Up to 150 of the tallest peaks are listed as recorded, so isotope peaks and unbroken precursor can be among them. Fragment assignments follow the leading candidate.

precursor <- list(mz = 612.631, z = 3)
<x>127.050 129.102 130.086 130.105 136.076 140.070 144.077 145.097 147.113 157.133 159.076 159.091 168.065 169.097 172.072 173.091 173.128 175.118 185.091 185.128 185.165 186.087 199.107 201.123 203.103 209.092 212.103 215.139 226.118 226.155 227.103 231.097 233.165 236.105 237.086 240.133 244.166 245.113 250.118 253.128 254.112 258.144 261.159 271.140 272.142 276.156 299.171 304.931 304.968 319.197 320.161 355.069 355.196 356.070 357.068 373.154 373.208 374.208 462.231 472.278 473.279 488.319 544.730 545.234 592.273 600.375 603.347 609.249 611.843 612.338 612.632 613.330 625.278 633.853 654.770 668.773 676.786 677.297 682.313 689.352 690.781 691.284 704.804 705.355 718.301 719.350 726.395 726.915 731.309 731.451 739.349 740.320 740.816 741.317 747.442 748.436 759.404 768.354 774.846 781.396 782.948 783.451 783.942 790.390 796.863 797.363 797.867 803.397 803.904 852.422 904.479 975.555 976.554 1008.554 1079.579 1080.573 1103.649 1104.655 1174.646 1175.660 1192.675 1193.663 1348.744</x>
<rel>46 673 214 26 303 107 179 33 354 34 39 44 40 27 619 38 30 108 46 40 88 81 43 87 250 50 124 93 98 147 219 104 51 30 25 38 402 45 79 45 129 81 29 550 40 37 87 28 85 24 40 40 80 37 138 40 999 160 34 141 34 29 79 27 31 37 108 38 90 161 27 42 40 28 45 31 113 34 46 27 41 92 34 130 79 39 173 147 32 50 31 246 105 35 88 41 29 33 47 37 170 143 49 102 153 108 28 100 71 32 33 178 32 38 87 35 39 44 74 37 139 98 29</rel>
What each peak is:
129.102	y1-H2O
130.086	y1-NH3
130.105	y1-H2O+i
136.076	Y immonium
147.113	y1
203.103	a2
226.155	y2-H2O
231.097	b2
244.166	y2
473.279	int YVLP
544.730	b9(2+)
545.234	b9(2+)+i
609.249	b10(2+)
612.632	p(3+)
690.781	b11(2+)
691.284	b6-NH3
731.309	b12-H2O(2+)
740.320	b12(2+)
740.816	b12(2+)+i
741.317	b12(2+)+2i
748.436	y6
796.863	b13(2+)
797.363	b13(2+)+i
797.867	b13(2+)+2i
803.397	y13(2+)
803.904	y13(2+)+i
Interpretation: TETQTFKVDEYVLPK plus a calcium ion in place of two protons (+37.947 Da), site not determined, 0.90
Protein match: Alpha-2-macroglobulin (DPMN_107739, A0A9D4K7I7)
Position in protein: 232-246
Precursor neutral mass: 1834.871 Da

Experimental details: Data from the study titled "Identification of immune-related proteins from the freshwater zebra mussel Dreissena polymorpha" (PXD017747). The sample material stems from Dreissena polymorpha. The digesting enzyme was trypsin. Spectra were acquired on Q Exactive HF.